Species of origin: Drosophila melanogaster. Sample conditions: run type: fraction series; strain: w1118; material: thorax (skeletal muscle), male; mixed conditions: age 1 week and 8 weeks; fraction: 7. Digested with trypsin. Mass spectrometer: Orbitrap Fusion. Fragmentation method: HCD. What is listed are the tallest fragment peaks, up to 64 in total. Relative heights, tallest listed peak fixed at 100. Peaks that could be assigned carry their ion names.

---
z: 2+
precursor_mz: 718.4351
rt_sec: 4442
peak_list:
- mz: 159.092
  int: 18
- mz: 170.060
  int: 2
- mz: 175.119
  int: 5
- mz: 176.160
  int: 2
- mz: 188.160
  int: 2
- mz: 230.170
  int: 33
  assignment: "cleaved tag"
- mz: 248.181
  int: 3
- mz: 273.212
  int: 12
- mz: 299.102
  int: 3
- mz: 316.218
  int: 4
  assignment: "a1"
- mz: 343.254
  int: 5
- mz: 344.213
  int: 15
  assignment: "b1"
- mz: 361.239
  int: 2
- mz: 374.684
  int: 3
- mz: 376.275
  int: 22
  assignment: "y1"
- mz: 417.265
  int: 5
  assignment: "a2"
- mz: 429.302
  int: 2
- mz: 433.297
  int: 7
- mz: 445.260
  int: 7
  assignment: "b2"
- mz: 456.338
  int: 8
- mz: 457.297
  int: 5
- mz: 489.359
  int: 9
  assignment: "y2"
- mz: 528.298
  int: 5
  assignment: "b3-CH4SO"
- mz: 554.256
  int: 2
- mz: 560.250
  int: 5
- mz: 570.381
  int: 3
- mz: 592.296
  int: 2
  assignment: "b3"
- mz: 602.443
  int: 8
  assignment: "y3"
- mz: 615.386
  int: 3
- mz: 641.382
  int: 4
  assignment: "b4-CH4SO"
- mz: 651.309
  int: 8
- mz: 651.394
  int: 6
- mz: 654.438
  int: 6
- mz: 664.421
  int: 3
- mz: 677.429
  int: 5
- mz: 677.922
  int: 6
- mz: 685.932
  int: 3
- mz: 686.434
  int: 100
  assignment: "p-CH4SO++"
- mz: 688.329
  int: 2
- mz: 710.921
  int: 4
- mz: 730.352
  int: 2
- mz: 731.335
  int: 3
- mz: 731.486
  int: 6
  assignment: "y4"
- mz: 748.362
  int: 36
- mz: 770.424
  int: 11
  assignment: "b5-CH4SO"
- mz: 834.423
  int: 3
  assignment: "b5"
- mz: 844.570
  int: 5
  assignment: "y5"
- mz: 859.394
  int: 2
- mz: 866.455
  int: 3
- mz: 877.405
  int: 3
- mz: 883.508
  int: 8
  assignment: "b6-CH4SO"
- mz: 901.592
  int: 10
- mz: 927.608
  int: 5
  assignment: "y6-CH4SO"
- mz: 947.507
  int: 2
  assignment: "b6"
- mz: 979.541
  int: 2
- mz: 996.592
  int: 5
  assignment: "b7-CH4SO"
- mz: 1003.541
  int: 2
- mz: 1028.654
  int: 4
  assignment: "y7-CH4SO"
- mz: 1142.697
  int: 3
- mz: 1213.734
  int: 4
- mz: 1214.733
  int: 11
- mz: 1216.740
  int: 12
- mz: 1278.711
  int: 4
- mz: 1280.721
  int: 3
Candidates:
* (+229.16)-NTM(+15.99)LELLK(+229.16)	very high, 99%
PTMs: a TMT 6/10/11-plex tag on the N-terminus, oxidation on M3 and a TMT 6/10/11-plex tag on K8
Elemental formula: C58[13C]8H116N12[15N]2O18S
Calculated monoisotopic mass: 1434.8522 Da
Precursor mass error: +2.4 ppm
Matched intensity: 53%
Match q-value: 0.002
Order not shown by the fragments: none